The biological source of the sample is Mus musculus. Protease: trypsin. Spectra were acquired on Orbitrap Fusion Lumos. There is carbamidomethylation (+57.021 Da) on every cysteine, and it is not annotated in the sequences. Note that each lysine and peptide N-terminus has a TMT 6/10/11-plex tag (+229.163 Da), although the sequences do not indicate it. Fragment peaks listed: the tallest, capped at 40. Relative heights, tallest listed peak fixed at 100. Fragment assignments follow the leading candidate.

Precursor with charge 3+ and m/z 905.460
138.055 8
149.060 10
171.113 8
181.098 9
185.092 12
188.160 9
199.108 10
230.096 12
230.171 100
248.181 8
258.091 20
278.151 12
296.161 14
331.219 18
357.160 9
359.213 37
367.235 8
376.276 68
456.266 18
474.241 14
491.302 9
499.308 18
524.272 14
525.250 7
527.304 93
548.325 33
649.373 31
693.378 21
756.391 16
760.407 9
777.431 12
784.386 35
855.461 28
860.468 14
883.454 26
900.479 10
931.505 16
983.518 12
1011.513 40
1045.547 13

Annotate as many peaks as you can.
y_1 at 376.28; y_2 at 491.30; y_3 at 548.33; y_4 at 649.37; y_5 at 777.43; b_1 at 359.21; b_2 at 456.27; b_3 at 527.30; b_5 at 784.39; b_6 at 883.45; b_7 at 1011.51; y_5-17 at 760.41; y_6-64 at 860.47; y_7-64 at 931.51; y_8-64 at 1045.55; a_1 at 331.22; a_3 at 499.31; a_5 at 756.39; a_6 at 855.46; a_7 at 983.52; int(PT-28) at 171.11; int(PT-18) at 181.10; int(PT) at 199.11; int(PC-28) at 230.10; int(PC) at 258.09; int(PPT-18) at 278.15; int(PPT) at 296.16; int(PCV) at 357.16; int(PPTVE) at 524.27; int(PAPCV) at 525.25; cleaved tag at 230.17

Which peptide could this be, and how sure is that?
1. EPAPCVQPPTVEANAM[Oxidation]QTGDK 99%